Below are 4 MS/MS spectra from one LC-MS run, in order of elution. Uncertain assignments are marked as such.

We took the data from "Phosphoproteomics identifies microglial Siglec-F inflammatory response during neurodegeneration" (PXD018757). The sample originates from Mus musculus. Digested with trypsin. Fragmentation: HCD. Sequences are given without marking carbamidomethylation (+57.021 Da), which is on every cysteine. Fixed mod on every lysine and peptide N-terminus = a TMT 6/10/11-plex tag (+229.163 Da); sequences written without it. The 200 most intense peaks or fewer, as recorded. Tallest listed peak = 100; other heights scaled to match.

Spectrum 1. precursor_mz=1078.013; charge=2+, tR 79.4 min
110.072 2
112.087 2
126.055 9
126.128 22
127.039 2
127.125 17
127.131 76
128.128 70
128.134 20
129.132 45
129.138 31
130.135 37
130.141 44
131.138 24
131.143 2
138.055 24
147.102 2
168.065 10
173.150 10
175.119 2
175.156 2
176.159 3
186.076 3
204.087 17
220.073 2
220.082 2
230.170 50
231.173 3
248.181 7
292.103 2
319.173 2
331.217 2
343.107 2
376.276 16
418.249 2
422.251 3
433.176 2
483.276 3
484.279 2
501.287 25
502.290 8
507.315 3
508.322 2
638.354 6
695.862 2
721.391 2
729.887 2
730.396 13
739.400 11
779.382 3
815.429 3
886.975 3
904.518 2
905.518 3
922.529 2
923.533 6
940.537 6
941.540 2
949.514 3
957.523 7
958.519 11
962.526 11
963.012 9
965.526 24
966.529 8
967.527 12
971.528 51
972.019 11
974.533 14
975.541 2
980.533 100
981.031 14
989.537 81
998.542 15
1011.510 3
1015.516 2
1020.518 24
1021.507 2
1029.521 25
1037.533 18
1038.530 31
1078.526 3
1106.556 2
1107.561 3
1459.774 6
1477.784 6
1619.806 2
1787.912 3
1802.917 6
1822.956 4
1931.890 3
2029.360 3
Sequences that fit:
- TST[+79.9663]PVRS[+79.9663]PGGSTMMK (moderate)
- TST[+79.9663]PVRSPGGS[+79.9663]TMMK (very low)
Fragment assignments for the leading candidate: 127.131 reporter ion, 128.128 reporter ion, 230.170 intact tag, 129.132 reporter ion, 130.141 reporter ion, 130.135 reporter ion, 129.138 reporter ion, 501.287 b3-H3PO4, 131.138 reporter ion, 126.128 reporter ion, 128.134 reporter ion, 1037.533 y8, 127.125 reporter ion, 376.276 y1, 739.400 y4, 502.290 b3-H3PO4 isotope, 638.354 y3, 507.315 y2, 1107.561 y9-H3PO4 isotope, 231.173 intact tag isotope, 721.391 y4-H2O, 331.217 b1, 1106.556 y9-H3PO4, 418.249 b2, 729.887 y12-H3PO4++, 508.322 y2 isotope, 131.143 reporter ion, 112.087 Imm-R-NH3

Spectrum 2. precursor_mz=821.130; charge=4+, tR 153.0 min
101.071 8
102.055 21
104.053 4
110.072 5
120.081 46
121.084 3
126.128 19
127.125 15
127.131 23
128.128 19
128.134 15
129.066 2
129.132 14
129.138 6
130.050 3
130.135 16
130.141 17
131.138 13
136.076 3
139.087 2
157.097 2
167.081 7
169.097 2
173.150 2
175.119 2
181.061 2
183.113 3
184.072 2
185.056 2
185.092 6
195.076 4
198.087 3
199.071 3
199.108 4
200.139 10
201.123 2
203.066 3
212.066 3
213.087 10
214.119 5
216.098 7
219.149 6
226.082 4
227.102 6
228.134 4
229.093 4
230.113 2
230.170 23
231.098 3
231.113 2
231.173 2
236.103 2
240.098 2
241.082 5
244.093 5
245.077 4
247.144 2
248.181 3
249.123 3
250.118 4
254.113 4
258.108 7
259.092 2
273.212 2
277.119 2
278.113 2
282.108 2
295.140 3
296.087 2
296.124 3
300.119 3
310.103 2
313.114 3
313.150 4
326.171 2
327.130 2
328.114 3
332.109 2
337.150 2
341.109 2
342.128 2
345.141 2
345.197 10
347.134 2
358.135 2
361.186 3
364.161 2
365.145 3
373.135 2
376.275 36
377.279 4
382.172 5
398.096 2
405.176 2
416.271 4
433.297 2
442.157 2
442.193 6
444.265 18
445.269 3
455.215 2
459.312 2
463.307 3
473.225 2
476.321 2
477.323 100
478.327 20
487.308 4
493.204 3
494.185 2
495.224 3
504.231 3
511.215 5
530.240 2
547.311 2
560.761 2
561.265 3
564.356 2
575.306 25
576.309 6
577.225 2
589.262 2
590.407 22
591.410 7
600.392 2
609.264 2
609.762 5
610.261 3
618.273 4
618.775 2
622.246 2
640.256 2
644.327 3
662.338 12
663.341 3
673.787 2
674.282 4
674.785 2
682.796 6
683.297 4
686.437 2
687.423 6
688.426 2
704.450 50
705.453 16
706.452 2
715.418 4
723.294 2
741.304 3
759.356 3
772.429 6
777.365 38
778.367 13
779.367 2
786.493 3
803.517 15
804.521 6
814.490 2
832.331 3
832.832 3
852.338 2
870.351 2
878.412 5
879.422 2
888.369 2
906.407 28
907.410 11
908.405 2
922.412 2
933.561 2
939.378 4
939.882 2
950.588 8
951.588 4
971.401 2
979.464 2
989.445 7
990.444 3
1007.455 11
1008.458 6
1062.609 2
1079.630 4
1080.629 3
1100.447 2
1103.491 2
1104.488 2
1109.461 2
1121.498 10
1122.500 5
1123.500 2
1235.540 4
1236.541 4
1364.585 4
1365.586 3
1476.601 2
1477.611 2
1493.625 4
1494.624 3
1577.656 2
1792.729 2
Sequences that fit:
- DVMSDETNNEETES[+79.9663]PSQEFVNITK (moderate)
- DVMSDETNNEETESPS[+79.9663]QEFVNITK (very low)
- DVMSDETNNEET[+79.9663]ESPSQEFVNITK (very low)
Fragment assignments for the leading candidate: 477.323 y2, 704.450 y4, 120.081 Imm-F, 777.365 b5, 376.275 y1, 906.407 b6, 575.306 b3, 127.131 reporter ion, 230.170 intact tag, 590.407 y3, 102.055 Imm-E, 478.327 y2 isotope, 126.128 reporter ion, 128.128 reporter ion, 444.265 b2, 130.141 reporter ion, 130.135 reporter ion, 705.453 y4 isotope, 803.517 y5, 128.134 reporter ion, 127.125 reporter ion, 129.132 reporter ion, 778.367 b5 isotope, 131.138 reporter ion, 662.338 b4, 1007.455 b7, 907.410 b6 isotope, 200.139 internal NI-CO, 345.197 b1, 213.087 internal ET-H2O, 1121.498 b8, 101.071 Imm-Q, 950.588 y6, 216.098 internal TN, 167.081 internal PS-H2O, 989.445 b7-H2O, 258.108 internal QE, 591.410 y3 isotope, 687.423 y4-NH3, 1008.458 b7 isotope, 576.309 b3 isotope, 129.138 reporter ion, 442.193 internal PSQE, 804.521 y5 isotope, 219.149 internal FV-CO, 185.092 internal PS, 214.119 internal VN, 1122.500 b8 isotope, 244.093 internal NE, 241.082 internal EE-H2O, 878.412 a6, 377.279 y1 isotope, 1079.630 y7, 104.053 Imm-M, 1364.585 b10, 229.093 internal NN, 1235.540 b9, 313.150 internal PSQ, 951.588 y6 isotope, 416.271 a2, 245.077 internal DE, 1493.625 b11, 226.082 internal NE-H2O, 1236.541 b9 isotope, 228.134 internal NI, 1365.586 b10 isotope, 231.098 internal ET, 663.341 b4 isotope, 121.084 Imm-F isotope, 295.140 internal PSQ-H2O, 249.123 internal EF-CO, 644.327 b4-H2O, 445.269 b2 isotope, 198.087 internal TN-H2O, 759.356 b5-H2O, 1080.629 y7 isotope, 786.493 y5-NH3, 361.186 internal FVN, 990.444 b7-H2O isotope, 1494.624 b11 isotope, 203.066 internal SD, 247.144 internal FV, 277.119 internal EF, 405.176 internal QEF, 1476.601 b11-NH3, 259.092 internal EE, 589.262 internal PSQEF, 345.141 internal ETN, 688.426 y4-NH3 isotope, 327.130 internal ETN-H2O, 185.056 internal SD-H2O, 779.367 b5 2nd isotope, 373.135 internal NEE, 230.113 internal QE-CO, 979.464 a7, 358.135 internal NNE, 1577.656 b12-NH3, 1103.491 b8-H2O, 332.109 internal SDE, 1477.611 b11-NH3 isotope, 459.312 y2-H2O, 1123.500 b8 2nd isotope, 231.173 intact tag isotope, 547.311 a3, 240.098 internal QE-H2O, 1104.488 b8-H2O isotope, 908.405 b6 2nd isotope, 157.097 internal PS-CO, 1792.729 b14-H3PO4, 879.422 a6 isotope, 1062.609 y7-NH3, 686.437 y4-H2O, 933.561 y6-NH3, 706.452 y4 2nd isotope, 398.096 internal TES[+79.9663]

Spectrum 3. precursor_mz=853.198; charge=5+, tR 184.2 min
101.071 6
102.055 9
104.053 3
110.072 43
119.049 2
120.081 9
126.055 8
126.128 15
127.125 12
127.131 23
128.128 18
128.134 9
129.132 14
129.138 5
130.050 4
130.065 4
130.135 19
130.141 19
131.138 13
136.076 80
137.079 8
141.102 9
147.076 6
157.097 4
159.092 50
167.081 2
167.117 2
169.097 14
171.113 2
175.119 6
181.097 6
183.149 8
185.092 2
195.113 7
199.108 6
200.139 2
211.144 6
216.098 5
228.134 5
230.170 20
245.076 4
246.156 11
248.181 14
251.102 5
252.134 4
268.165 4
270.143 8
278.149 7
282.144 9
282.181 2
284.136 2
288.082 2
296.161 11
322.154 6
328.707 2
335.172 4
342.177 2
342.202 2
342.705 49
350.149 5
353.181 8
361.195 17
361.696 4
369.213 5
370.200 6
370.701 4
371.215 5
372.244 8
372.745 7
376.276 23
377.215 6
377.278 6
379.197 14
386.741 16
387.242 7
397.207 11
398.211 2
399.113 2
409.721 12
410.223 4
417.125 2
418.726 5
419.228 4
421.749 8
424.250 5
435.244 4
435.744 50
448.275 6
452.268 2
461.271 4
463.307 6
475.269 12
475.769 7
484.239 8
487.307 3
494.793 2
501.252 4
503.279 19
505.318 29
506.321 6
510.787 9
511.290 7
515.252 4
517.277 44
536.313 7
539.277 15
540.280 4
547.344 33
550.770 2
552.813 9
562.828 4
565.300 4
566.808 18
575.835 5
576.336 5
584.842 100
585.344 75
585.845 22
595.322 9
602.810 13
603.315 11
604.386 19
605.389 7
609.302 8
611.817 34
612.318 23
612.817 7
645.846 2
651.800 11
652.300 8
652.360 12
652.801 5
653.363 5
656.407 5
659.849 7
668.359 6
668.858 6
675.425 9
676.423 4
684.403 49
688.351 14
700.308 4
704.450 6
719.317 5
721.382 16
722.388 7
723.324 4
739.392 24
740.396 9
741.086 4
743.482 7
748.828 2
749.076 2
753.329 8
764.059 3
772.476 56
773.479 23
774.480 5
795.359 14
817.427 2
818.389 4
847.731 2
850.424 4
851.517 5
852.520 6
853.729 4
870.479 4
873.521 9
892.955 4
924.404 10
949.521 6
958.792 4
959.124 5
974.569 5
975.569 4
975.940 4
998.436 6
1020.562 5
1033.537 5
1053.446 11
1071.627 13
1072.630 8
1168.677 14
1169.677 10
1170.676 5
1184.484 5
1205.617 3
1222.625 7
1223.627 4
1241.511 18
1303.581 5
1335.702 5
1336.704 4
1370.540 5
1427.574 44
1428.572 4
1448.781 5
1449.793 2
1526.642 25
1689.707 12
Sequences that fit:
- GHDLSPLASDILTNTS[+79.9663]GS[+79.9663]MDEGDDYLPPTTPAVEK (very low)
- GHDLSPLASDILT[+79.9663]NTS[+79.9663]GSMDEGDDYLPPTTPAVEK (very low)
- GHDLSPLASDILTNT[+79.9663]SGS[+79.9663]MDEGDDYLPPTTPAVEK (very low)
- GHDLSPLASDILT[+79.9663]NTSGS[+79.9663]MDEGDDYLPPTTPAVEK (very low)
Fragment assignments for the leading candidate: 584.842 y9++, 136.076 Imm-Y, 585.344 y9++ isotope, 772.476 y5, 110.072 Imm-H, 611.817 b10++, 505.318 y2, 739.392 b5, 773.479 y5 isotope, 127.131 reporter ion, 376.276 y1, 612.318 b10++ isotope, 585.845 y9++ 2nd isotope, 230.170 intact tag, 130.141 reporter ion, 604.386 y3, 130.135 reporter ion, 128.128 reporter ion, 361.195 b5-H2O++, 721.382 b5-H2O, 386.741 y5++, 126.128 reporter ion, 539.277 b3, 1168.677 y9, 129.132 reporter ion, 169.097 internal PA, 1071.627 y8, 602.810 b10-H2O++, 131.138 reporter ion, 652.360 b4, 409.721 b6-H2O++, 475.269 b7++, 127.125 reporter ion, 397.207 internal PPTT, 296.161 internal PPT, 603.315 b10-H2O++ isotope, 1169.677 y9 isotope, 102.055 Imm-E, 141.102 internal PA-CO, 873.521 y6, 510.787 b8++, 128.134 reporter ion, 675.425 y4, 740.396 b5 isotope, 137.079 Imm-Y isotope, 183.149 internal PL-CO, 484.239 internal PLASD, 270.143 b3++, 1072.630 y8 isotope, 1222.625 b10, 195.113 internal PP, 475.769 b7++ isotope, 511.290 b8++ isotope, 536.313 y8++, 605.389 y3 isotope, 387.242 y5++ isotope, 278.149 internal PPT-H2O, 722.388 b5-H2O isotope, 612.817 b10++ 2nd isotope, 668.858 b11++ isotope, 181.097 internal PT-H2O, 668.359 b11++, 199.108 internal PT, 370.200 b5++, 506.321 y2 isotope, 949.521 b7, 377.278 y1 isotope, 211.144 internal PL, 369.213 internal SPLA, 1335.702 b11, 1020.562 b8, 424.250 b2, 576.336 y9-H2O++ isotope, 129.138 reporter ion, 653.363 b4 isotope, 974.569 y7, 575.835 y9-H2O++, 1448.781 b12, 774.480 y5 2nd isotope, 1170.676 y9 2nd isotope, 418.726 b6++, 216.098 internal TN, 361.696 b5-H2O++ isotope, 1223.627 b10 isotope, 245.076 internal DE, 370.701 b5++ isotope, 410.223 b6-H2O++ isotope, 268.165 internal PAV, 1336.704 b11 isotope, 676.423 y4 isotope, 540.280 b3 isotope, 419.228 b6++ isotope, 157.097 internal SP-CO, 565.300 internal PPTTPA, 975.569 y7 isotope, 104.053 Imm-M, 487.307 y2-H2O, 171.113 internal AV, 167.081 internal SP-H2O, 1449.793 b12 isotope, 342.202 internal DIL, 282.181 internal PLA, 185.092 internal SP, 288.082 internal GDD, 167.117 internal PP-CO, 417.125 internal DEGD, 398.211 internal PPTT isotope

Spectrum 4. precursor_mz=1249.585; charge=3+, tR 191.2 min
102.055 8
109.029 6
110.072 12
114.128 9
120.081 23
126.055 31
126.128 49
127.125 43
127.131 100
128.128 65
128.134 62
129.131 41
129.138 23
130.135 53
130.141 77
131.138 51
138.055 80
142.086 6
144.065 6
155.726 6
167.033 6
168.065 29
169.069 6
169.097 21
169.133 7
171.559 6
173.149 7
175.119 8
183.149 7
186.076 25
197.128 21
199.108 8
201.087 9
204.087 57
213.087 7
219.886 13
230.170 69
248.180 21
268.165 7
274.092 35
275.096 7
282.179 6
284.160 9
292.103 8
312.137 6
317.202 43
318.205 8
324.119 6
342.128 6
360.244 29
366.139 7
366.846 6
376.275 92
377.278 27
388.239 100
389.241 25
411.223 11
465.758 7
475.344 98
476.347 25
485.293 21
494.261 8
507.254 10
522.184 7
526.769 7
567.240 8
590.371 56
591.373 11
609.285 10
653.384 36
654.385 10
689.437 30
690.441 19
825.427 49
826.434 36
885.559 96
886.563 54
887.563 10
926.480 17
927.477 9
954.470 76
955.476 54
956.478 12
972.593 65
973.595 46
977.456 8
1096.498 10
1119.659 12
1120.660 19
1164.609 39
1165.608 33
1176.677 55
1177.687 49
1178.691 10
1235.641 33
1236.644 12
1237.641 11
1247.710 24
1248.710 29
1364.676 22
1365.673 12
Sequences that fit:
- SAPPAGDEPLAETES[+79.9663]ES[+79.9663]EAELAGFSPVVDVK (low)
- SAPPAGDEPLAET[+79.9663]ES[+79.9663]ESEAELAGFSPVVDVK (very low)
- SAPPAGDEPLAET[+79.9663]ESES[+79.9663]EAELAGFSPVVDVK (very low)
Fragment assignments for the leading candidate: 127.131 reporter ion, 388.239 b2, 475.344 y2, 885.559 y6, 376.275 y1, 130.141 reporter ion, 954.470 b8, 230.170 intact tag, 972.593 y7, 128.128 reporter ion, 128.134 reporter ion, 590.371 y3, 1176.677 y9, 955.476 b8 isotope, 886.563 y6 isotope, 130.135 reporter ion, 131.138 reporter ion, 825.427 b7, 126.128 reporter ion, 1177.687 y9 isotope, 973.595 y7 isotope, 127.125 reporter ion, 317.202 b1, 129.131 reporter ion, 1164.609 b10, 653.384 b5, 826.434 b7 isotope, 1235.641 b11, 1165.608 b10 isotope, 689.437 y4, 360.244 a2, 1248.710 y10 isotope, 377.278 y1 isotope, 389.241 b2 isotope, 476.347 y2 isotope, 1247.710 y10, 129.138 reporter ion, 120.081 Imm-F, 1364.676 b12, 485.293 b3, 169.097 internal AP, 197.128 internal PV, 690.441 y4 isotope, 926.480 a8, 1119.659 y8, 956.478 b8 2nd isotope, 1365.673 b12 isotope, 1236.644 b11 isotope, 411.223 internal EPLA, 591.373 y3 isotope, 1237.641 b11 2nd isotope, 887.563 y6 2nd isotope, 654.385 b5 isotope, 1178.691 y9 2nd isotope, 284.160 internal SPV, 201.087 internal AE, 927.477 a8 isotope, 567.240 internal PPAGDE, 102.055 Imm-E, 318.205 b1 isotope, 169.133 internal PV-CO, 282.179 internal PLA, 342.128 internal DEP, 324.119 internal DEP-H2O